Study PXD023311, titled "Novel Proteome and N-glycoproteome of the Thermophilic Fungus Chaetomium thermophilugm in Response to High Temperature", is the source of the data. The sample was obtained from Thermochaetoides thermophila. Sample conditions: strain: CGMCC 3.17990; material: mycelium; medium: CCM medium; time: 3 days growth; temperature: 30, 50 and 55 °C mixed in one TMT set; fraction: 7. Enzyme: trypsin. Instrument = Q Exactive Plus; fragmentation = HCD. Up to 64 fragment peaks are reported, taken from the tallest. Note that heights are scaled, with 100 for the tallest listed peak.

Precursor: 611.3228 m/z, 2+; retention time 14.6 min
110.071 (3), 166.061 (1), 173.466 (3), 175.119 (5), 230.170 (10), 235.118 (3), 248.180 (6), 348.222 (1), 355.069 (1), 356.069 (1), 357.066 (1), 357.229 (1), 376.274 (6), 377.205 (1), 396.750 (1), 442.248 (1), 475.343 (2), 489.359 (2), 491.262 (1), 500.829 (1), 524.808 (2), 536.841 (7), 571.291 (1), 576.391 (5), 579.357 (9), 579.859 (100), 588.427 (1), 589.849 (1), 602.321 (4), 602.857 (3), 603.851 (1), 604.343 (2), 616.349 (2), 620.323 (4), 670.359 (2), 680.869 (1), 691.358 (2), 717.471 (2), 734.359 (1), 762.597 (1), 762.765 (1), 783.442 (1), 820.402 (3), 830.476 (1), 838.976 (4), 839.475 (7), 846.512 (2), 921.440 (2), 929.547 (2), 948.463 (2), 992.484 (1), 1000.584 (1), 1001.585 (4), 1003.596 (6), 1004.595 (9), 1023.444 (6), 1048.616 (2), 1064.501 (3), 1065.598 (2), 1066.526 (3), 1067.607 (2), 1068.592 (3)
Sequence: (+229.16)-AGFDAEQVR (0.90)
Formula: C50[13C]4H85N14[15N]O17 | Monoisotopic mass: 1220.6352 Da | Intensity explained: 12% | Bonds covered: 6 of 8 | From protein: Small conjugating protein ligase-like protein (CTHT_0057760, G0SCM5) | Protein positions: 144-152 | Protein's organism: Chaetomium thermophilum | Precursor neutral mass: 1220.631 Da | Residues whose order the peaks leave open: G2-D4
Labelled peaks:
230.170: cleaved tag
175.119: y(1)
620.323: b(4)
602.321: y(5)
820.402: b(6)
948.463: b(7)
691.358: b(5)
921.440: y(8)